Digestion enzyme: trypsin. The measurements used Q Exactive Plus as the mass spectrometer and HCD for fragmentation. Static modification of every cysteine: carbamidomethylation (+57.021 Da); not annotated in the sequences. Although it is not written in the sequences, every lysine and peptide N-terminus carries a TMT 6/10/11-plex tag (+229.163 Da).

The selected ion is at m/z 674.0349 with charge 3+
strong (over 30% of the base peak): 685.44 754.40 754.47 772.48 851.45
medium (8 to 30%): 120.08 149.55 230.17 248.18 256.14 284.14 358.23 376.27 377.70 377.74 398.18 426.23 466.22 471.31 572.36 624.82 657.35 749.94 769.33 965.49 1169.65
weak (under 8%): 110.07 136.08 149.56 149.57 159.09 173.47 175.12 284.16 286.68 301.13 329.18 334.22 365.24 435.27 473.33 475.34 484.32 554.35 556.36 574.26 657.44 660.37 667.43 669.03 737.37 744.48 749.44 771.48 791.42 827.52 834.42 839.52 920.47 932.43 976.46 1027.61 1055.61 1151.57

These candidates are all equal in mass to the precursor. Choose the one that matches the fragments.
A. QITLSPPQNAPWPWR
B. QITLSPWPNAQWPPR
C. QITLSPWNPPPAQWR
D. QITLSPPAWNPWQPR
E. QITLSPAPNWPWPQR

(C)
The counts of b and y ions that match are 8 for A, 12 for B, 17 for C, 8 for D and 8 for E.

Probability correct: 99%
Labelled peaks:
Imm-W	159.09
y1	175.12
cleaved tag	230.17
int. PW-CO	256.14
int. PW	284.14
int. WN	301.13
y5^2+	329.18
b1	358.23
y6^2+	377.70
int. PWN	398.18
y7^2+	426.23
b2	471.31
b3-H2O	554.35
b3	572.36
y10^2+	624.82
y5	657.35
b4-H2O	667.43
b4	685.44
y6-NH3	737.37
a5	744.48
y6	754.40
b5-H2O	754.47
b5	772.48
y7-NH3	834.42
y7	851.45
y8	965.49
a7	1027.61
b7	1055.61
y9	1151.57
b8	1169.65